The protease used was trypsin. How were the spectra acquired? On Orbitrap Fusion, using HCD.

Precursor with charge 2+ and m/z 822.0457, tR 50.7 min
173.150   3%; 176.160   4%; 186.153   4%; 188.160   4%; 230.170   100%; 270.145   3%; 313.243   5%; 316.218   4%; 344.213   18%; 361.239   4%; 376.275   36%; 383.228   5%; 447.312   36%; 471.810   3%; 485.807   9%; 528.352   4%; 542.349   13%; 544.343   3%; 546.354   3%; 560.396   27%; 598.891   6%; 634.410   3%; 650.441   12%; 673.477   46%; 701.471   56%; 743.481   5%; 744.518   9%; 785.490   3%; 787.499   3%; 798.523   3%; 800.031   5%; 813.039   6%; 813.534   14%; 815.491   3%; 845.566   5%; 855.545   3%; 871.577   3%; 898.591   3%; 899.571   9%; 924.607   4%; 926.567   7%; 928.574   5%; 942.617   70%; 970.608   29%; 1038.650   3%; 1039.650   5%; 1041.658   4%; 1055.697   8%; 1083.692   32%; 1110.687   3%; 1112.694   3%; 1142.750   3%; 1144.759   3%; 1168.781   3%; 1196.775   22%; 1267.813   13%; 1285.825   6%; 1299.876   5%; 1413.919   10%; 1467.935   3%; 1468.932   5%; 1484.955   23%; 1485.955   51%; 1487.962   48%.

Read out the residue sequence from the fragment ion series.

The neutral mass is 1642.077 Da for the 2+ precursor at m/z 822.0457.

y series read C-terminus first; origin at water plus a proton (19.018):
y1 376.275: +357.257 = K(+229.16)
y2 447.312: +71.037 = A
y3 560.396: +113.084 = L/I
y4 673.477: +113.081 = L/I
y5 744.518: +71.041 = A
y6 845.566: +101.048 = T
y7 942.617: +97.051 = P
y8 1299.876: +357.259 = K(+229.16)
End of the y ladder to MH+: 343.21 = N with the terminal +229.16

In the b series, reading runs from the N-terminus and begins at a proton (1.007):
b1 344.213: +343.206 = N with the terminal +229.16
b2 701.471: +357.258 = K(+229.16)
b3 798.523: +97.052 = P
b4 899.571: +101.048 = T
b5 970.608: +71.037 = A
b6 1083.692: +113.084 = L/I
b7 1196.775: +113.083 = L/I
b8 1267.813: +71.038 = A
The last b ion falls 357.26 short of MH+ minus water, which corresponds to K(+229.16)

This spectrum was matched to (+229.16)-NK(+229.16)PTAIIAK(+229.16), which has a computed mass of 1642.075 Da. The ladders do not distinguish L from I.

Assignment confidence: 99%
Annotation: cleaved tag 230.170, int. PTA 270.145, a1 316.218, b1 344.213, y1 376.275, int. PTAI 383.228, y2 447.312, y7(2+) 471.810, b5(2+) 485.807, b6(2+) 542.349, y3 560.396, b7(2+) 598.891, b8(2+) 634.410, y8(2+) 650.441, y4 673.477, b2 701.471, y5 744.518, b3 798.523, p-H2O(2+) 813.039, p-NH3(2+) 813.534, y6 845.566, a4 871.577, b4 899.571, y7-H2O 924.607, y7 942.617, b5 970.608, a6 1055.697, b6 1083.692, a7 1168.781, b7 1196.775, b8 1267.813, y8 1299.876